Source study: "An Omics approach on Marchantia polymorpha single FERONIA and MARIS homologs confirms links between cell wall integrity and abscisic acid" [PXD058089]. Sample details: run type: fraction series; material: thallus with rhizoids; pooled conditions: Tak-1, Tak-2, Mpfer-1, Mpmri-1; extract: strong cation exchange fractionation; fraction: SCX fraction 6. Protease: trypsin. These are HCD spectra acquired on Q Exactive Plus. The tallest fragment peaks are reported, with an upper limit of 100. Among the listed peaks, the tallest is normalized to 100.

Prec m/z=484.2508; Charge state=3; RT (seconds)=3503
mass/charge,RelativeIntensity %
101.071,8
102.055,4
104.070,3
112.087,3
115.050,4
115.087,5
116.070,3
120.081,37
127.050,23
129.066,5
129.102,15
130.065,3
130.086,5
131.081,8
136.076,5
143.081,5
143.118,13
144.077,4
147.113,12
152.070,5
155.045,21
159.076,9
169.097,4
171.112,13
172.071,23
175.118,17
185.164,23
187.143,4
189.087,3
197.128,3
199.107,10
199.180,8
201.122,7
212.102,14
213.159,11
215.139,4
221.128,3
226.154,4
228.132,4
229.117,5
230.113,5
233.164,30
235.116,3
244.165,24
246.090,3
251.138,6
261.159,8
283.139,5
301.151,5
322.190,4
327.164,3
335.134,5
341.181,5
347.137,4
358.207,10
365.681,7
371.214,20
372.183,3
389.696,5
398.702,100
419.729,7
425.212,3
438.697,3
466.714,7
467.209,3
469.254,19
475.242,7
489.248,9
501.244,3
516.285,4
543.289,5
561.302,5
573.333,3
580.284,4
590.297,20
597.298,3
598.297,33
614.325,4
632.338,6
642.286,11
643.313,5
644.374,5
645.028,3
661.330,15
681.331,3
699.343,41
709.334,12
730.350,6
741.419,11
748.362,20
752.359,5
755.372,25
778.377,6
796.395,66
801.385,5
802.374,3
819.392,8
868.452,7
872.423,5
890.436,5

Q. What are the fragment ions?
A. 147.113 = y1 +K, 244.165 = y2 +P, 358.207 = y3 +N, 489.248 = y4 +M, 590.297 = y5 +T, 661.330 = y6 +A, 748.362 = y7 +S, 819.392 = y8 +A, 890.436 = y9 +A, 261.159 = b2 +FI, 561.302 = b6, 632.338 = b7 +A, 129.102 = y1-H2O, 130.086 = y1-NH3, 226.154 = y2-H2O, 341.181 = y3-NH3, 643.313 = y6-H2O, 730.350 = y7-H2O, 365.681 = y7-H2O++, 801.385 = y8-H2O, 802.374 = y8-NH3, 872.423 = y9-H2O, 543.289 = b6-H2O, 614.325 = b7-H2O, 233.164 = a2, 212.102 = internal-GTA-H2O, 230.113 = internal-GTA, 301.151 = internal-GTAA, 347.137 = internal-TMN, 120.081 = F immonium

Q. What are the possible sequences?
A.
1. FIGTAAAASATMNPK | very high, 99%
Likely interfering peptide: GNPTEFFR (2+, m/z 484.24): 172.071 = b2, 175.118 = y1, 469.254 = y3, 598.297 = y4, 699.343 = y5, 796.395 = y6